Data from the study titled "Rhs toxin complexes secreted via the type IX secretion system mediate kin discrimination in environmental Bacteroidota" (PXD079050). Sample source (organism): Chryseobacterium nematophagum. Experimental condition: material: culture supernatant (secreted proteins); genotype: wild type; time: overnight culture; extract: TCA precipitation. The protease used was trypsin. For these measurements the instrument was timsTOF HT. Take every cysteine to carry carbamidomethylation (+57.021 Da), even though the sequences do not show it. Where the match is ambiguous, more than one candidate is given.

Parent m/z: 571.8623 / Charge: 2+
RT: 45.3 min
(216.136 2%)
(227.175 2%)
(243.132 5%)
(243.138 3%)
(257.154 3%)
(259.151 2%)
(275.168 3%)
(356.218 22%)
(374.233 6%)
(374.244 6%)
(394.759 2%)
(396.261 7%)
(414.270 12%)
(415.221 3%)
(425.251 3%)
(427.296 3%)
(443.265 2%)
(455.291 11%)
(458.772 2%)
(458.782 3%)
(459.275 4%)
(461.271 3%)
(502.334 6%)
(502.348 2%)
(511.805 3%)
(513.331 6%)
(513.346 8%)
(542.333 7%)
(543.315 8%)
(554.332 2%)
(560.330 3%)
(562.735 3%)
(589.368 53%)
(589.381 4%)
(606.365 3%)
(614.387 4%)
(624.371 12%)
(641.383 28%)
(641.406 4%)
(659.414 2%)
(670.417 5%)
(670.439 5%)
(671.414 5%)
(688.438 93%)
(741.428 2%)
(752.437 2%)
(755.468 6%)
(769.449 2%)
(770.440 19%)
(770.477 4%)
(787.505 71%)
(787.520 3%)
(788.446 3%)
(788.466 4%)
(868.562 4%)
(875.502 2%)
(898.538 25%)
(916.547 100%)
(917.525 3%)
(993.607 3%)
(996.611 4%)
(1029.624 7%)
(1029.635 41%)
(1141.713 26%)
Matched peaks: 275.17: y2 +QK; 374.24: y3 +V; 502.33: y4 +K; 589.37: y5 +S; 688.44: y6 +V; 787.51: y7 +V; 916.55: y8 +E; 458.77: y8 2+; 1029.64: y9 +L; 227.18: b2 +LL; 356.22: b3 +E; 455.29: b4 +V; 641.38: b6 +VS; 868.56: b8 +KV; 996.61: b9 +Q; 670.42: y6-H2O; 671.41: y6-NH3; 770.48: y7-NH3; 898.54: y8-H2O; 216.14: int SK; 414.27: int VVSK; 415.22: int EVVS; 443.27: int SKVQ
Matches:
* LLEVVSKVQK: firm
Formula: C52H95N13O15; Theoretical neutral mass: 1141.7071 Da; Intensity explained: 71%; Backbone bonds with an ion: 9 of 9; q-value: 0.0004; Protein: DUF4377 domain-containing protein (D1632_13640, A0A3M7LC77); Taxon: Chryseobacterium nematophagum; Measured neutral mass: 1141.710 Da; Termini: one end was not made by the enzyme